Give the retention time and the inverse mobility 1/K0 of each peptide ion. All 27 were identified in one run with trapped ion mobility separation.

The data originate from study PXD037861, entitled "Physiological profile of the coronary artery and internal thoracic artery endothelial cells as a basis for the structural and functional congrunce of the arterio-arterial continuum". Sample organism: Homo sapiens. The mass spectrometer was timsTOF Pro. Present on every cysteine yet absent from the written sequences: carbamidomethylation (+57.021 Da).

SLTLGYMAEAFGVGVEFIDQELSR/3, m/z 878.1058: 47.6 min, 1/K0 1.153
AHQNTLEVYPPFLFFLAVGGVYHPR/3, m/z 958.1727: 46.8 min, 1/K0 1.201
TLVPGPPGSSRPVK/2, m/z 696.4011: 14.2 min, 1/K0 1.006
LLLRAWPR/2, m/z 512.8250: 27.4 min, 1/K0 0.877
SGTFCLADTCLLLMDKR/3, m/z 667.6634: 34.5 min, 1/K0 0.968
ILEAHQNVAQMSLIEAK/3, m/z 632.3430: 23.5 min, 1/K0 0.916
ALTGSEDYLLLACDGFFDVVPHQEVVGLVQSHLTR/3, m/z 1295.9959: 45.7 min, 1/K0 1.272
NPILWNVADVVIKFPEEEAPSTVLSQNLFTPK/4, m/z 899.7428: 46.8 min, 1/K0 1.162
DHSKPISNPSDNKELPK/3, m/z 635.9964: 9.4 min, 1/K0 0.954
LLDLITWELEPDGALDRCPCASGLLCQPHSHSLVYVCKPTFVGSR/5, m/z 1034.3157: 38.7 min, 1/K0 1.215
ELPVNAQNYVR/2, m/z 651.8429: 20.7 min, 1/K0 0.979
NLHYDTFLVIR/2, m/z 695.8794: 28.9 min, 1/K0 1.035
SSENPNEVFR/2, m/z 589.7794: 13.5 min, 1/K0 0.882
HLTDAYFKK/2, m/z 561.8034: 11.5 min, 1/K0 0.925
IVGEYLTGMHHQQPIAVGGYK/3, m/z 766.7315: 22.8 min, 1/K0 0.974
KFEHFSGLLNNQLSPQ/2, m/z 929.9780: 26.1 min, 1/K0 1.139
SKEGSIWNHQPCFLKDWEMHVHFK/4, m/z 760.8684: 30.6 min, 1/K0 0.962
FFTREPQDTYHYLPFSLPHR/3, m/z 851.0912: 29.8 min, 1/K0 1.036
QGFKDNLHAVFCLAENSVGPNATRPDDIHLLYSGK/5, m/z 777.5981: 37.3 min, 1/K0 1.045
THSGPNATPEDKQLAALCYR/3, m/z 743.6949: 16.5 min, 1/K0 1.003
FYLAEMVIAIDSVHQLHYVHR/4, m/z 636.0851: 40.1 min, 1/K0 0.904
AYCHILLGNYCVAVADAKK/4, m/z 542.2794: 25.0 min, 1/K0 0.873
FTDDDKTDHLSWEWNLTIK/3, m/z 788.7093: 32.1 min, 1/K0 0.947
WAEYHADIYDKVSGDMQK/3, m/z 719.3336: 22.4 min, 1/K0 0.959
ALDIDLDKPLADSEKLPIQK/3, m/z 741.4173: 29.3 min, 1/K0 1.010
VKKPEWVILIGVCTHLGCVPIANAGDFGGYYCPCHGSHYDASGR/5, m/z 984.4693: 36.8 min, 1/K0 1.123
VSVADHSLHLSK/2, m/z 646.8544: 13.1 min, 1/K0 1.021